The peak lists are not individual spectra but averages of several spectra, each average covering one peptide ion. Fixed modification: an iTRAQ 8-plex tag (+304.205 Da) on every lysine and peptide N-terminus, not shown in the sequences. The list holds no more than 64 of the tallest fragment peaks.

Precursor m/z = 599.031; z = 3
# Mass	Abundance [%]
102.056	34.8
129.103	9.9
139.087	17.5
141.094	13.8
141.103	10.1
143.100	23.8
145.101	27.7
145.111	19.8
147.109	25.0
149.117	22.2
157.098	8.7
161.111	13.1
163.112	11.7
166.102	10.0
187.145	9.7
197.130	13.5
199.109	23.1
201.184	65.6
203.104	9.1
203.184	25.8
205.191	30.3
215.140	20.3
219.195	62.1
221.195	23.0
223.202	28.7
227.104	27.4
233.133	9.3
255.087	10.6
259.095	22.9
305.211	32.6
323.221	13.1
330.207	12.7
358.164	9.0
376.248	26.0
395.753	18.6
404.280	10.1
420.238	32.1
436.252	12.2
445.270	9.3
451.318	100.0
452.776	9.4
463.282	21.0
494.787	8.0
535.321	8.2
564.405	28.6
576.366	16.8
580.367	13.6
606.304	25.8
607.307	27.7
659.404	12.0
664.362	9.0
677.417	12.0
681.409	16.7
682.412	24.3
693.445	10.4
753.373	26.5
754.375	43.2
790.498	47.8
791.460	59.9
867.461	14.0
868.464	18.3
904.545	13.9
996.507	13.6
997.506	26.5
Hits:
- ASLTNLTPELK	0.99
Modified residues: only the fixed ones
Monoisotopic mass: 1794.0712 Da
Intensity explained: 31%
Protein match: Sec-independent protein translocase protein TatB (tatB, P69425)
Taxon: Escherichia coli
Order taken from the database: none
Explained peaks: 102.056 -> E immonium; 305.211 -> intact tag; 376.248 -> b_1; 395.753 -> y_4(2+); 445.270 -> b_2-H2O; 451.318 -> y_1; 463.282 -> b_2; 564.405 -> y_2; 576.366 -> b_3; 659.404 -> b_4-H2O; 677.417 -> b_4; 693.445 -> y_3; 790.498 -> y_4; 791.460 -> b_5; 904.545 -> b_6

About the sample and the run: Sample species: Escherichia coli. Frag. method: HCD.